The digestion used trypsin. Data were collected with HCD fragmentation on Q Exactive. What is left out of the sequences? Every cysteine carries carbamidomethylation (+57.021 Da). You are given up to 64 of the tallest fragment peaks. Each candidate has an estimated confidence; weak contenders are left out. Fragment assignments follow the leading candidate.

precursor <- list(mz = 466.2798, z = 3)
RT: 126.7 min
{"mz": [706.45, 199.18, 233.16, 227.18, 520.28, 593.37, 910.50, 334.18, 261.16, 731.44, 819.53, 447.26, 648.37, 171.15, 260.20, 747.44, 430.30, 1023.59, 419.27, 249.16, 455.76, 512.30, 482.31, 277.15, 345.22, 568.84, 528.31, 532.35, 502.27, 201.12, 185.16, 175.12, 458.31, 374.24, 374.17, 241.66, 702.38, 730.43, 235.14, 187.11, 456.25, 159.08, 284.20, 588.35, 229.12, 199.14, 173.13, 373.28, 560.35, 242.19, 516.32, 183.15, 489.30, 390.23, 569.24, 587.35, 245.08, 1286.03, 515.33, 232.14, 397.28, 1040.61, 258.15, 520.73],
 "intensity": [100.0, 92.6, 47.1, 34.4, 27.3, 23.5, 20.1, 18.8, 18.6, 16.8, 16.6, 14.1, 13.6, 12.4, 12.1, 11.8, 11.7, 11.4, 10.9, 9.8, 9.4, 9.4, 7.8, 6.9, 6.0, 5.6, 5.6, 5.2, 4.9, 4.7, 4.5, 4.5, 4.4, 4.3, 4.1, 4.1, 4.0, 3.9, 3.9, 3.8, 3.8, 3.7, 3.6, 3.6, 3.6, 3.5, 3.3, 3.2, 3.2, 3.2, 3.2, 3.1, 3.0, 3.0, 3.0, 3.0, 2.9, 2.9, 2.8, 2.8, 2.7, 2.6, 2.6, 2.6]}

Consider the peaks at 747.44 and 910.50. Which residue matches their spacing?
They sit 163.06 apart, and that matches tyrosine (Y) (residue mass 163.06).

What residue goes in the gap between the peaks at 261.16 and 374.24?
gap=113.08; residue=leucine or isoleucine (L/I); residue mass=113.08

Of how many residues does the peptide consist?
Residue count: 11.

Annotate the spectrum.
520.28	y4
648.37	y5
747.44	y6
910.50	y7
455.76	y7++
1023.59	y8
512.30	y8++
568.84	y9++
261.16	b2
374.24	b3
258.15	y2-H2O
502.27	y4-H2O
233.16	a2
374.17	int PFE

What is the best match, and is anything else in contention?
LFILYVKPFEK [high]
Probably co-isolated: LILYGLLK, 2+, precursor 466.81. Ions: b2 227.18, y2 260.20, y3 373.28, y4 430.30, b5 560.35, y5 593.37, y6 706.45, y7 819.53